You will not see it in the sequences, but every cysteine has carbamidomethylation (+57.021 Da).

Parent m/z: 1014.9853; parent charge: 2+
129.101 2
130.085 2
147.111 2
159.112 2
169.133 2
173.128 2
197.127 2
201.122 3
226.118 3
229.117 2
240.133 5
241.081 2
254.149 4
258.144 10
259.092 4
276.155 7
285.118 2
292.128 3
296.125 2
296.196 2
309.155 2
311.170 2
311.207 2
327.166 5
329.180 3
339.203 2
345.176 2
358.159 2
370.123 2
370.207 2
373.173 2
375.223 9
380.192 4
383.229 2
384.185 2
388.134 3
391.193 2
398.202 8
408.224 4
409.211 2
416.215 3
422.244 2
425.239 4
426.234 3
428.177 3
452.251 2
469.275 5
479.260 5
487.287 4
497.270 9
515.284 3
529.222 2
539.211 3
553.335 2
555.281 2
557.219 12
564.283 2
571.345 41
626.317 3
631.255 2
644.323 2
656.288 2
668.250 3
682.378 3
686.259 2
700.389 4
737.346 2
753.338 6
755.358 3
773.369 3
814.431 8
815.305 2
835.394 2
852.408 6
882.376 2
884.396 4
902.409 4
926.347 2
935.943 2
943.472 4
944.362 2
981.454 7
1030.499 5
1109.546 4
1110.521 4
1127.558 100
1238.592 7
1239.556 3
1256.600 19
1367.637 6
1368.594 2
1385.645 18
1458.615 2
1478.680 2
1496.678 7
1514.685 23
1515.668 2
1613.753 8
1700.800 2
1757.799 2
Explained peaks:
1127.558  y10
571.345  y5
1514.685  y13
1256.600  y11
1385.645  y12
557.219  int PSENE
258.144  y2-H2O
375.223  y3
497.270  b6-H2O
814.431  y7
1613.753  y14
398.202  b5-H2O
1238.592  y11-H2O
276.155  y2
981.454  b10-H2O
1496.678  y13-H2O
1367.637  y12-H2O
1030.499  y9
700.389  y6
1110.521  y10-NH3
1109.546  y10-H2O
254.149  b3-H2O
884.396  b9-H2O
943.472  y8
259.092  int EE
425.239  int EPVV
902.409  b9
487.287  a6
329.180  b4
416.215  b5
682.378  y6-H2O
428.177  int PSEN
515.284  b6
755.358  b8-H2O
626.317  b7-H2O
201.122  int SL
773.369  b8
388.134  int EEE
147.111  y1
644.323  b7
564.283  y10(2+)
129.101  y1-H2O
229.117  int VE
1700.800  y15
241.081  int EE-H2O
1757.799  y16
373.173  int GSVE
358.159  int VEE
296.196  int PVV
370.123  int EEE-H2O
197.127  int PV
173.128  int SL-CO
345.176  int SLGS
555.281  y10-H2O(2+)
130.085  y1-NH3
553.335  y5-H2O
935.943  y17(2+)
169.133  int PV-CO
311.170  b4-H2O
1458.615  b14
First choice: ASLGSVEEEPSENEPVVEK, 99%
Elemental formula: C85H137N21O36 | Calculated monoisotopic mass: 2027.9535 Da | Precursor error: +1.2 ppm | Taxon: Pisum sativum | Measured neutral mass: 2027.956 Da

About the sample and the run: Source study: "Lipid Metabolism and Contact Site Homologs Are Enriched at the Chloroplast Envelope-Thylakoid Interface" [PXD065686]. The sample was obtained from Lathyrus oleraceus. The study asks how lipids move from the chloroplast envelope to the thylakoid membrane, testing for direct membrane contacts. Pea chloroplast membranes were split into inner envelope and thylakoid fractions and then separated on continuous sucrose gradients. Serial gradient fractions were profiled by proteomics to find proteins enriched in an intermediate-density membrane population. The sample: material: chloroplast membrane fraction; extract: sucrose gradient membrane fraction, in-gel tryptic digest. Protein digestion was performed with trypsin. The spectra were recorded on Orbitrap Eclipse.